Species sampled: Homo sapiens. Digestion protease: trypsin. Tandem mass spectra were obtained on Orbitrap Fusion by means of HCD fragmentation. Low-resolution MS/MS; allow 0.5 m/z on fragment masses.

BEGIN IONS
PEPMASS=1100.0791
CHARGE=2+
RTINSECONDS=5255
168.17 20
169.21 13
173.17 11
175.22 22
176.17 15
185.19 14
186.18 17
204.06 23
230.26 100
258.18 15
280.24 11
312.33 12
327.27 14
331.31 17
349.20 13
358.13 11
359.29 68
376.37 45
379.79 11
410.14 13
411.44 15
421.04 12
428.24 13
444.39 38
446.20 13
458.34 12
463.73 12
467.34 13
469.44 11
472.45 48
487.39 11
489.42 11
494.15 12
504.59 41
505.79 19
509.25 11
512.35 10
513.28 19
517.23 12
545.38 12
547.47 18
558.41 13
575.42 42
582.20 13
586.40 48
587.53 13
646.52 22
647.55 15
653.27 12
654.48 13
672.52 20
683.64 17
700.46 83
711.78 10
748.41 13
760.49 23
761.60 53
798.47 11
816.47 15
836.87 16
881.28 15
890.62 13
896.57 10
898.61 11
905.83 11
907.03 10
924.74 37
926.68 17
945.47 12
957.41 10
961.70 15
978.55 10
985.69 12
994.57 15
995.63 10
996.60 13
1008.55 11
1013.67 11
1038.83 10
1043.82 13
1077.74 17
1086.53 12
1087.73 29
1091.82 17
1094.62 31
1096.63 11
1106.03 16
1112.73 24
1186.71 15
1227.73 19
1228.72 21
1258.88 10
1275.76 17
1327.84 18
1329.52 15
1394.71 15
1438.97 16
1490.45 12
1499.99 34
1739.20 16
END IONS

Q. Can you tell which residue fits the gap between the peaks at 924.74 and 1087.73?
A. The gap equals 162.99 and corresponds to tyrosine (Y), which has a residue mass of 163.06.

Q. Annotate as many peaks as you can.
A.
376.37 → y(1)
504.59 → y(2)
575.42 → y(3)
761.60 → y(4)
924.74 → y(5)
1087.73 → y(6)
1186.71 → y(7)
1499.99 → y(10)
359.29 → b(1)
472.45 → b(2)
586.40 → b(3)
700.46 → b(4)
926.68 → b(6)
1013.67 → b(7)
1112.73 → b(8)
1275.76 → b(9)
1438.97 → b(10)
487.39 → y(2)-NH3
683.64 → b(4)-NH3
996.60 → b(7)-NH3
1094.62 → b(8)-H2O
331.31 → a(1)
444.39 → a(2)
672.52 → a(4)
898.61 → a(6)
558.41 → a(3) or y(3)-NH3
587.53 → b(3) isotope

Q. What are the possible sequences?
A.
- [+229.1629]-EINNPESVYYWAQK[+229.1629] | 0.99

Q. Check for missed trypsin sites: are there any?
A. None were missed.

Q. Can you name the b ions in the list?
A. b1, b2, b3, b4, b6, b7, b8, b9 and b10.

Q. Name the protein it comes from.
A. Deoxyhypusine synthase (DHPS, P49366), residues 213 to 226.